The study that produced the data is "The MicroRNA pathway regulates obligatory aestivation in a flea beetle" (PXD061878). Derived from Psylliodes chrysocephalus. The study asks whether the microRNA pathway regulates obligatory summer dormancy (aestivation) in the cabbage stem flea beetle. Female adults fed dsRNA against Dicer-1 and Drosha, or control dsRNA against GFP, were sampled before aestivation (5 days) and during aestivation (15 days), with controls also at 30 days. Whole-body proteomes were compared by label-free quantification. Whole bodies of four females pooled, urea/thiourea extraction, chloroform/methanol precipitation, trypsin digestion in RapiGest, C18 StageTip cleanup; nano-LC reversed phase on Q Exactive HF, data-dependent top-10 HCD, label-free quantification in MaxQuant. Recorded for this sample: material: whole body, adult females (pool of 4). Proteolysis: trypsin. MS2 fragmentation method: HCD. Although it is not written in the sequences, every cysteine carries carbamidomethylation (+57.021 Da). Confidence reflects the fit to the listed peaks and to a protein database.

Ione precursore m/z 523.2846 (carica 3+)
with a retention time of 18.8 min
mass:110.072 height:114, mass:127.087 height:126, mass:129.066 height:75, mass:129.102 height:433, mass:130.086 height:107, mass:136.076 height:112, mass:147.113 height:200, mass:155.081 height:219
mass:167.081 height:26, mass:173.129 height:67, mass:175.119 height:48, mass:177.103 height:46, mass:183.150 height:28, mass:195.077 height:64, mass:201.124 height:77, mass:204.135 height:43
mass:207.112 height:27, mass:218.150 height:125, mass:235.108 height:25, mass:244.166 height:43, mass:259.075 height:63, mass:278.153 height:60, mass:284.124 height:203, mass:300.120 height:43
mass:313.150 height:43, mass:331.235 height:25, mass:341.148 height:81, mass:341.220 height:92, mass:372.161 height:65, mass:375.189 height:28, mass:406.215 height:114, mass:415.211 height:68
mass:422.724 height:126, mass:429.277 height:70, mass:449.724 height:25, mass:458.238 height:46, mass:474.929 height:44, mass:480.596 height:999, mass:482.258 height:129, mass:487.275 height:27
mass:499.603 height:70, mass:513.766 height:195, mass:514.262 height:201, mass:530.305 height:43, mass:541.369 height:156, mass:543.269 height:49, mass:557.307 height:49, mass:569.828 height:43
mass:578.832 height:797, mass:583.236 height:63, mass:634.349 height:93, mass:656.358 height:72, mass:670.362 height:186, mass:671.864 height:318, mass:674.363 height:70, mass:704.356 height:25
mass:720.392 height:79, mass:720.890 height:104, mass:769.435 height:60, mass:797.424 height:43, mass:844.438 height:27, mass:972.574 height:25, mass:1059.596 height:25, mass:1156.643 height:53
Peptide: AGPGEPSDSTKPIIAK [0.99]
PTMs: none
Molecular formula: C68H114N18O24
Monoisotopic mass: 1566.8253 Da
Intensity explained: 60%
Cleavages seen: 11 of 15
Protein match: non-specific serine/threonine protein kinase (PSYICH_LOCUS4557, A0A9P0CR31)
Organism: Psylliodes chrysocephalus
Neutral mass: 1566.832 Da
Peak identities:
129.066,b2
129.102,y1-H2O
130.086,y1-NH3
147.113,y1
201.124,y2-NH3
218.150,y2
284.124,int(PGE)
300.120,int(PSD)
331.235,y3
341.148,int(GPGE)
429.277,y8++
480.596,y14+++
499.603,y15+++
530.305,y10++
541.369,y5
569.828,y11-H2O++
578.832,y11++
583.236,int(PGEPSD)
634.349,y12-H2O++
671.864,y13++
720.392,y14++
720.890,y14++ isotope
972.574,y9
1059.596,y10
1156.643,y11